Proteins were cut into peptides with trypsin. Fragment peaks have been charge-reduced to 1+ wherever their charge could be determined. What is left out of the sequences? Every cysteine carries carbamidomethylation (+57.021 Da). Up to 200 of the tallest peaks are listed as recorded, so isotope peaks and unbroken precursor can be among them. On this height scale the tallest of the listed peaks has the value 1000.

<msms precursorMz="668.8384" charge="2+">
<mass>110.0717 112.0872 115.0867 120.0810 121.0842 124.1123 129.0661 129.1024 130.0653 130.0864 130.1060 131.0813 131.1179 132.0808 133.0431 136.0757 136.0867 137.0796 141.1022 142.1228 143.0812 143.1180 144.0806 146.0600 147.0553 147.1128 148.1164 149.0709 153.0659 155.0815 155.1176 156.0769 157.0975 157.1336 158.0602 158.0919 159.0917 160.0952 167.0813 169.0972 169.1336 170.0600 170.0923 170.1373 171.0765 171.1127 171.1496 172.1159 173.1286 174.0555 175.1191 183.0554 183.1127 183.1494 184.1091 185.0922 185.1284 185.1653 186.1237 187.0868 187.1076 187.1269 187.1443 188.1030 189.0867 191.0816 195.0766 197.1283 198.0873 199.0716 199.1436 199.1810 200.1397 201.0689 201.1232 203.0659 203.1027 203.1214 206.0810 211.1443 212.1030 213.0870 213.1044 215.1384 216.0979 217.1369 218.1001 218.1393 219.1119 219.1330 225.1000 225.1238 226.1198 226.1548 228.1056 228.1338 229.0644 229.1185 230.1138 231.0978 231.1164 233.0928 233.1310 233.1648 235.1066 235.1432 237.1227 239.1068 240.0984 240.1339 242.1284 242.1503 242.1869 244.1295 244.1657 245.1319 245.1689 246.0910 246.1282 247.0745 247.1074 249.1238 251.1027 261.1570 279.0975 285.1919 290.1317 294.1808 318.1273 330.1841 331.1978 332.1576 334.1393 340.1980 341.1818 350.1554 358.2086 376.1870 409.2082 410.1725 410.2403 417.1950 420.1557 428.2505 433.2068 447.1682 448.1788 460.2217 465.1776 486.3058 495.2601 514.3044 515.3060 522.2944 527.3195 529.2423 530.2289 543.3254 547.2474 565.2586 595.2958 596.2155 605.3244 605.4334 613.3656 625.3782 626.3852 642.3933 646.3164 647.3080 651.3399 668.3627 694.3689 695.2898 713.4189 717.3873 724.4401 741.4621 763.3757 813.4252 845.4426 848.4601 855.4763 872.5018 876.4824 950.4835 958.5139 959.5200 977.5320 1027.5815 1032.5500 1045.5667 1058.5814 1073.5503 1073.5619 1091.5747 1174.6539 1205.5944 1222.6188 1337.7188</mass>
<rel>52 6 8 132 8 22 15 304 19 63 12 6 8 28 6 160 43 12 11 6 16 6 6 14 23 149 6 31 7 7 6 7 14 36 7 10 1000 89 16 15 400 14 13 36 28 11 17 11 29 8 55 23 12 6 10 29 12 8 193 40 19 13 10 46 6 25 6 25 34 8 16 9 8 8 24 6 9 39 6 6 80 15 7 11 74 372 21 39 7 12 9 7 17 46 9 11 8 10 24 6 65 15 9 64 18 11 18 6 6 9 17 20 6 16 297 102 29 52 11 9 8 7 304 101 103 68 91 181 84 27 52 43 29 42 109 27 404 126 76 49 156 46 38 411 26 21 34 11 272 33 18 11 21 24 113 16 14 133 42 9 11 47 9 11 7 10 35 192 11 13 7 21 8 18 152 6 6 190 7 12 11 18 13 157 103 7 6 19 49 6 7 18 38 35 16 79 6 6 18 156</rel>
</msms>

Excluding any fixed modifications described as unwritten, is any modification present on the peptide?
The answer is no.

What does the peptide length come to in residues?
11 residues.

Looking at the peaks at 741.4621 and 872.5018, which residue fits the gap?
They sit 131.0397 apart, and that matches methionine (M) (residue mass 131.0405).

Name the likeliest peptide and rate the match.
* DYWMVVGKPNK (99%)

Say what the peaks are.
imm. W 159.0917 | y3 358.2086 | y1-H2O 129.1024 | a2 251.1027 | b3 465.1776 | y6 642.3933 | y7 741.4621 | imm. Y 136.0757 | y8 872.5018 | y1 147.1128 | y5 543.3254 | y3-NH3 341.1818 | b2 279.0975 | y2 261.1570 | imm. W isotope 160.0952 | internal VGK 285.1919 | y1-NH3 130.0864 | b4 596.2155 | internal WMV 417.1950 | y3-H2O 340.1980 | y9 1058.5814 | y4 486.3058 | internal MVV 330.1841 | b3-H2O 447.1682 | b5 695.2898 | y2-NH3 244.1295 | y8-NH3 855.4763 | imm. Y isotope 137.0796 | y1-H2O isotope 130.1060 | y1 isotope 148.1164 | y7-NH3 724.4401

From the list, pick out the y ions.
y1, y2, y3, y4, y5, y6, y7, y8 and y9.

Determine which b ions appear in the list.
b2, b3, b4 and b5.